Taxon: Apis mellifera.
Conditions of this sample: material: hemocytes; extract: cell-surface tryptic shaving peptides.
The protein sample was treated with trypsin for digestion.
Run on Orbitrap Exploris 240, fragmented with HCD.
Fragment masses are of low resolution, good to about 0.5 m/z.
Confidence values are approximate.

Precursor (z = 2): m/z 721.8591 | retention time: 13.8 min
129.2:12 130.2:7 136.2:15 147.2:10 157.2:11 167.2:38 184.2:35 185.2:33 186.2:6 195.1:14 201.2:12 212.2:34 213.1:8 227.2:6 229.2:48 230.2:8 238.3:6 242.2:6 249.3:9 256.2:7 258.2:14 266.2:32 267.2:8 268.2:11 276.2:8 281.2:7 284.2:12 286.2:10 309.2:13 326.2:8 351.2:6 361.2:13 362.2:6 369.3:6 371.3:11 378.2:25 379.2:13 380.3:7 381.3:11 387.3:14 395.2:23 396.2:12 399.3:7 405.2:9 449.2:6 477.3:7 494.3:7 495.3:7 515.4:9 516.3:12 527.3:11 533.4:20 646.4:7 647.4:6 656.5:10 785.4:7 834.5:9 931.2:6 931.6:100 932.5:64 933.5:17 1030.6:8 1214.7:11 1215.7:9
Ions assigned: y1-H2O 129.2, y1 147.2, a2 201.2, b2-NH3 212.2, b2 229.2, y2-H2O 258.2, y2 276.2, b3-NH3 309.2, b3 326.2, y3-H2O 387.3, b4-H2O 395.2, y3 405.2, b5-H2O 494.3, b5-NH3 495.3, y4-H2O 515.4, y4 533.4, y5 646.4, y7 834.5, y8 931.6, y8 isotope 932.5, y9 1030.6, y11 1214.7, y11 isotope 1215.7
Top hit: NNPSVPSTIQEEK, secure, 99%
Chemical formula: C60H99N17O24
Theoretical neutral mass: 1441.7049 Da
Intensity explained: 48%
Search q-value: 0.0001
Organism: Apis mellifera